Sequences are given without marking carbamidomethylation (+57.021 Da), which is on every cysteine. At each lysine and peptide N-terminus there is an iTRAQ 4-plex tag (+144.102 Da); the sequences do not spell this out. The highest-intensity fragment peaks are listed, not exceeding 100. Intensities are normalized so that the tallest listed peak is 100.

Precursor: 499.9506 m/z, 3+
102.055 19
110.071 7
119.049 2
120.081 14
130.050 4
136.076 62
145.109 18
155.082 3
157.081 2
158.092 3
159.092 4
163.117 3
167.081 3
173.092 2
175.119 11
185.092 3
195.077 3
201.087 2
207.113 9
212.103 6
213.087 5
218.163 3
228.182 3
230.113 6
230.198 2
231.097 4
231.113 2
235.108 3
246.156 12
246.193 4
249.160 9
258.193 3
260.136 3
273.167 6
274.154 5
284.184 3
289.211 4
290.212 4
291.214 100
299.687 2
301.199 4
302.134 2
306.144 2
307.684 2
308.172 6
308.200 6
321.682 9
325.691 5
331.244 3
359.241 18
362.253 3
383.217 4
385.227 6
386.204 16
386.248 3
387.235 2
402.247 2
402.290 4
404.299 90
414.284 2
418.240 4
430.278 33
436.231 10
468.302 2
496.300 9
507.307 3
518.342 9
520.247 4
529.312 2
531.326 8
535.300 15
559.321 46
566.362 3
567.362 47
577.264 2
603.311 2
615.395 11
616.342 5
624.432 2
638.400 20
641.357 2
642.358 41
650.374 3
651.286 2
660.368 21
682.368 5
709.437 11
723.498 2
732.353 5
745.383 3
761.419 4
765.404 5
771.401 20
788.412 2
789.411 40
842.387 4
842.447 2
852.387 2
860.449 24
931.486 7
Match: TIAETEAAYLK, very strong
Precursor mass error: -2.0 ppm; Explained intensity: 68%; Cleavages seen: 10 of 10; Source protein: Microtubule nucleation factor SSNA1 (Ssna1, Q9JJ94); Observed mass: 1496.830 Da; Stretches of unproven order: none
Fragment annotation:
102.055: imm. E
136.076: imm. Y
145.109: whole tag
173.092: int. AE-CO
201.087: int. AE
207.113: int. AY-CO
213.087: int. ET-H2O
218.163: a_1
231.097: int. ET
235.108: int. AY
246.156: b_1
284.184: y_3++
291.214: y_1
302.134: int. AET
306.144: int. AAY
331.244: a_2
359.241: b_2
404.299: y_2
430.278: b_3
531.326: a_4
559.321: b_4
567.362: y_3
638.400: y_4
642.358: b_5-H2O
660.368: b_5
709.437: y_5
761.419: a_6
771.401: b_6-H2O
789.411: b_6
860.449: b_7
931.486: b_8

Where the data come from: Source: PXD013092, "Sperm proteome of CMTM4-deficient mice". Material from Mus musculus was analysed. The peptides result from digestion with trypsin. Tandem mass spectra were obtained on Q Exactive.